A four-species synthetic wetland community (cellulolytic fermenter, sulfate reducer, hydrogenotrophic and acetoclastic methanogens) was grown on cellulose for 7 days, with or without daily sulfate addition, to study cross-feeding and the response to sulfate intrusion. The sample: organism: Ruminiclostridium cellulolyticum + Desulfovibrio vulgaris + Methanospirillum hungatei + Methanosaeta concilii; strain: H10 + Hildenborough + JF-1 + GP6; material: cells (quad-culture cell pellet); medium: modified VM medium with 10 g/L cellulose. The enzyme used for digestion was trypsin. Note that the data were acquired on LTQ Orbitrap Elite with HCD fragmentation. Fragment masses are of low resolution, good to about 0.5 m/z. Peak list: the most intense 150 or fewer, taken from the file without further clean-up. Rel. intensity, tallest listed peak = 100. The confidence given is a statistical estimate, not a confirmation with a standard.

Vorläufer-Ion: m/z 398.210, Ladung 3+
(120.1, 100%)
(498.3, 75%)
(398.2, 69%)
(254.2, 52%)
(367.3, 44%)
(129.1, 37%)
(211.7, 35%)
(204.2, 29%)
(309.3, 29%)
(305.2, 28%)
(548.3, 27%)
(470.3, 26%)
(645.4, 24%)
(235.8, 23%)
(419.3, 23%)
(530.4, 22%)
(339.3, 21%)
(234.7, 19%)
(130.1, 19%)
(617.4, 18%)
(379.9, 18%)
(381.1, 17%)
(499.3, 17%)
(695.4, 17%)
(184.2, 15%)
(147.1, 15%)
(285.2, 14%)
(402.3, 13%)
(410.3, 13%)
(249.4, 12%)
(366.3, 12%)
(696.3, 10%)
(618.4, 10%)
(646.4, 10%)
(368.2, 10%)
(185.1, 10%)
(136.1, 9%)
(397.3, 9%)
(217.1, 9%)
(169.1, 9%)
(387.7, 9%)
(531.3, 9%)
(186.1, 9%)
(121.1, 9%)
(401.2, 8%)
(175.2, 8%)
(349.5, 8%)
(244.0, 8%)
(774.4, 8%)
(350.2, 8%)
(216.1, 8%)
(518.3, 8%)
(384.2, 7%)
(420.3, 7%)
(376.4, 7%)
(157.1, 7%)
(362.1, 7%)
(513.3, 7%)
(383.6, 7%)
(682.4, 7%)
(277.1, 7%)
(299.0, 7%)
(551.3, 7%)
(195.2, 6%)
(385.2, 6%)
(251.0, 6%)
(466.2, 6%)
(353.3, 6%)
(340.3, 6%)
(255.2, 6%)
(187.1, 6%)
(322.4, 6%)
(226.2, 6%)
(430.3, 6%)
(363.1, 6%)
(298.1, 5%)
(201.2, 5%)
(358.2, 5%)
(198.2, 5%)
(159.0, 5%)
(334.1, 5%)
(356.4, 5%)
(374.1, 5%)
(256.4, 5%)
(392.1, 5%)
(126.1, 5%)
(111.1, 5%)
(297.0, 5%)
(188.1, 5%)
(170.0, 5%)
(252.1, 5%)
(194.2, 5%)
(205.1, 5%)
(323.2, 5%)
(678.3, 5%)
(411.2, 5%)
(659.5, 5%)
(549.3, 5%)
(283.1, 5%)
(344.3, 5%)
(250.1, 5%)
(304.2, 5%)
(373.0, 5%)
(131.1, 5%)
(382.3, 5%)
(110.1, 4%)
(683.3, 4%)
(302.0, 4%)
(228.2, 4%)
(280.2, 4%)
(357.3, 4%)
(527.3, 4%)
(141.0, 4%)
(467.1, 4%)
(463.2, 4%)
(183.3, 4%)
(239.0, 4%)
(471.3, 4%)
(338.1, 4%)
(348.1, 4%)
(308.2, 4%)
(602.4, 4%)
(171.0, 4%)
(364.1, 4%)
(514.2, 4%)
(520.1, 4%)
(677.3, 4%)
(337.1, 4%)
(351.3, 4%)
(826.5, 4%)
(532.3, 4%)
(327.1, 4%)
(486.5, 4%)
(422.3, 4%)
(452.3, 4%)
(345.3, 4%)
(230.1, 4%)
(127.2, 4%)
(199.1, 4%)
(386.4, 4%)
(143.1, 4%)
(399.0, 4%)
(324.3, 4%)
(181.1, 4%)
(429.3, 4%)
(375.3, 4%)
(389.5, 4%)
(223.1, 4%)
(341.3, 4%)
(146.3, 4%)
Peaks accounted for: 147.1 y1 | 204.2 y2 | 305.2 y3 | 419.3 y4 | 695.4 y6 | 366.3 y9^3 | 254.2 b2 | 367.3 b3 | 184.2 b3^2 | 498.3 b4 | 645.4 b5 | 774.4 b6 | 387.7 b6^2 | 129.1 y1-H2O | 402.3 y4-NH3 | 339.3 a3 or y6-H2O^2 | 470.3 y8^2 or a4 | 548.3 y5 or y9^2 | 120.1 immonium F | 368.2 b3 13C | 420.3 y4 13C | 499.3 b4 13C | 646.4 b5 13C
First choice: PRIMFENTGK - 99%
Mods: none
Monoisotopic mass: 1191.6070 Da
Cleavages seen: 9 of 9
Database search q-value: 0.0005
From protein: Type 3a cellulose-binding domain protein (Ccel_1491, B8I218)
Precursor neutral mass: 1191.608 Da
Specificity: one end was not made by the enzyme